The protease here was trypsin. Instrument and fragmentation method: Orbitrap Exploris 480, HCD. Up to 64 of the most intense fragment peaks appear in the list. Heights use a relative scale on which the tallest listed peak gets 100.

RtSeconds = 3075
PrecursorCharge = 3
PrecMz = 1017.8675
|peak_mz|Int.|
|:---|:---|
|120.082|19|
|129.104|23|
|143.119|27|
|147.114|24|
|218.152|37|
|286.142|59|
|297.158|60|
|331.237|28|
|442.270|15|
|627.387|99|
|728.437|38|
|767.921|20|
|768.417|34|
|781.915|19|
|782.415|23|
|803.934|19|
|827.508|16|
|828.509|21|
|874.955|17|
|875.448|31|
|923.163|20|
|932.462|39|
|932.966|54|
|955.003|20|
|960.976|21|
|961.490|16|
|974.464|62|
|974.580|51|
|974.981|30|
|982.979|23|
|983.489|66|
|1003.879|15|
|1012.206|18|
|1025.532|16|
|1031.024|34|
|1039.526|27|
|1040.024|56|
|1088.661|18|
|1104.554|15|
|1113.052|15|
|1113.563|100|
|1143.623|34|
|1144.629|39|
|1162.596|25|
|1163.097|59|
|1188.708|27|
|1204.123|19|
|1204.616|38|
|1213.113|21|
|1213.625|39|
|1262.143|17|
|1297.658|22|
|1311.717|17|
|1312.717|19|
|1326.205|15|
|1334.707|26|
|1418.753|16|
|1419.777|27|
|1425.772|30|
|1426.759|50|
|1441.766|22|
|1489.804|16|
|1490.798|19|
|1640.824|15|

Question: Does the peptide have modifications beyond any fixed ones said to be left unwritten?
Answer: Negative.

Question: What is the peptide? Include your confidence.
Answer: AVDVGTIRYPAPAGGHADDTIFVTPAQLAK, 0.99

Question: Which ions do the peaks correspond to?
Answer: 120.082 is immonium F; 129.104 is y1-H2O; 143.119 is a2; 147.114 is y1; 218.152 is y2; 286.142 is b3; 297.158 is internal PAQ; 331.237 is y3; 442.270 is y4-NH3; 627.387 is y6; 728.437 is y7; 781.915 is b16++; 782.415 is b16++ M+1; 827.508 is y8; 874.955 is b18++; 875.448 is b18++ M+1; 932.462 is b19++; 932.966 is b19++ M+1; 955.003 is y19++; 974.464 is b20-NH3++; 974.580 is y9; 982.979 is b20++; 1012.206 is parent-NH3+++; 1031.024 is b21-NH3++; 1039.526 is b21++; 1040.024 is b21++ M+1; 1104.554 is b22-NH3++; 1113.052 is b22++; 1143.623 is b11; 1144.629 is b11 M+1; 1162.596 is b23++; 1163.097 is b23++ M+1; 1188.708 is y11; 1204.123 is b24-H2O++; 1204.616 is b24-NH3++; 1213.113 is b24++; 1213.625 is b24++ M+1; 1311.717 is b13; 1312.717 is b13 M+1; 1418.753 is y13; 1425.772 is b15; 1489.804 is y14; 1490.798 is y29++

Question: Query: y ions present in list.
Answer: y1, y2, y3, y6, y7, y8, y9, y11, y13, y14, y19 and y29.

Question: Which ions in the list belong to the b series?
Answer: b3, b11, b13, b15, b16, b18, b19, b20, b21, b22, b23 and b24.

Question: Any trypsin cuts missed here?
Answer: 1: after R8.

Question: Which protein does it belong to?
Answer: Uncharacterized protein LOC113508750 (LOC113508750, A0A7E5X346), residues 153 to 182.